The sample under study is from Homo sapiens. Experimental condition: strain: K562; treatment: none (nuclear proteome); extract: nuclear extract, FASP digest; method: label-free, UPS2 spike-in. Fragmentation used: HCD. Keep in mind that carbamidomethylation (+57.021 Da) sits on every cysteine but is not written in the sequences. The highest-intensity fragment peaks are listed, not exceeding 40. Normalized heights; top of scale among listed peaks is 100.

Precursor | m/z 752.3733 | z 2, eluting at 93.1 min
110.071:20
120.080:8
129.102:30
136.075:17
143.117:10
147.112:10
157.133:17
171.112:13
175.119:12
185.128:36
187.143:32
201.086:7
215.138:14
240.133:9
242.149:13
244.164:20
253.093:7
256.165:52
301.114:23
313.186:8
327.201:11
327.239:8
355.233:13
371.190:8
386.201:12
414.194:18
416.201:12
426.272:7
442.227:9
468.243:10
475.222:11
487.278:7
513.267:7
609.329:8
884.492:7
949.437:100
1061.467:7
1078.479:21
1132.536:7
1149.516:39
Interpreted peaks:
| m/z | ion |
|---|---|
| 175.119 | y1 |
| 949.437 | y8 |
| 475.222 | y8^2 |
| 1078.479 | y9 |
| 1149.516 | y10 |
| 185.128 | b2 |
| 256.165 | b3 |
| 355.233 | b4 |
| 426.272 | b5 |
| 157.133 | a2 |
| 327.239 | a4 |
| 143.117 | int(AV-CO) |
| 171.112 | int(AV) |
| 201.086 | int(AE) |
| 242.149 | int(AVA) |
| 371.190 | int(AVAE) |
Top hit: AIAVAEPSTSECLR - 90%
PTMs: only the fixed ones | Elemental formula: C62H106N18O23S | Monoisotopic mass: 1502.7399 Da | Mass error: -5.2 ppm | Matched intensity: 54% | Source protein: ATPase MORC2 (MORC2, Q9Y6X9) | Species: Homo sapiens | Precursor neutral mass: 1502.732 Da | Order taken from the database: A1-I2, P7-L13